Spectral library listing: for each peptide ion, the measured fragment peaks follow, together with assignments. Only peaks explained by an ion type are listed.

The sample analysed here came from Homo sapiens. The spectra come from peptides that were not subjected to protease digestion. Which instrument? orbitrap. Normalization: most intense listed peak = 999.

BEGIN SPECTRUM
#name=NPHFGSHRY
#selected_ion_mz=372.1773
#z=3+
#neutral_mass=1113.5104
Mass      Int.      assignment
766.366   999       y6
619.297   987       y5
475.244   732       y3
120.081   623       immonium F
903.427   582       y7
136.076   389       immonium Y
338.184   355       y2
562.279   349       y4
195.077   167       b2-NH3
544.268   165       y4-H2O
321.156   67        y2-NH3
601.288   56        y5-H2O
602.274   53        y5-NH3
536.230   52        b5-NH3
749.346   49        y6-NH3
748.360   34        y6-H2O
429.192   29        HFGS internal
500.744   20        y8++
443.706   17        y7-NH3++
END SPECTRUM
Posterior probability: 99%

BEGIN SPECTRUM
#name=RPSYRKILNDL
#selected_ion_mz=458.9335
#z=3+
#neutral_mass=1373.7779
Mass      Int.      assignment
1243.689  999       b10
1226.656  702       b10-NH3
1128.662  386       b9
1014.617  164       b8
132.102   159       y1
1111.636  97        b9-NH3
986.624   97        a8
247.129   44        y2
1100.666  26        a9
136.076   25        immonium Y
394.730   21        b6++
229.118   18        y2-H2O
660.356   17        b5
254.161   15        b2
613.342   11        b10-H2O++
END SPECTRUM
Posterior probability: 99%

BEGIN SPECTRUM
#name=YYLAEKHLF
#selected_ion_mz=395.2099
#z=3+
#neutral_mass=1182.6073
Mass      Int.      assignment
136.076   999       immonium Y
120.081   212       immonium F
744.404   84        y6
299.141   63        a2
416.231   61        y3
544.326   28        y4
466.242   27        AEKH internal
673.368   26        y5
857.494   16        y7
508.291   15        EKHL internal
END SPECTRUM
Posterior probability: 99%

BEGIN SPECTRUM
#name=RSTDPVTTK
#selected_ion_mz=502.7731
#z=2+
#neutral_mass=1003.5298
Mass      Int.      assignment
1004.535  999       prec
460.215   305       b4
545.329   180       y5
129.102   107       y1-H2O
656.335   90        b6
84.081    62        immonium K-NH3
147.113   60        y1
248.161   55        y2
349.208   52        y3
757.385   40        b7
74.061    33        immonium T
70.066    32        immonium P
739.373   29        b7-H2O
130.086   29        y1-NH3
557.268   26        b5
72.081    21        immonium V
230.150   19        y2-H2O
858.429   19        b8
628.340   18        a6
370.190   11        b7-H2O++
527.318   11        y5-H2O
END SPECTRUM
Posterior probability: 99%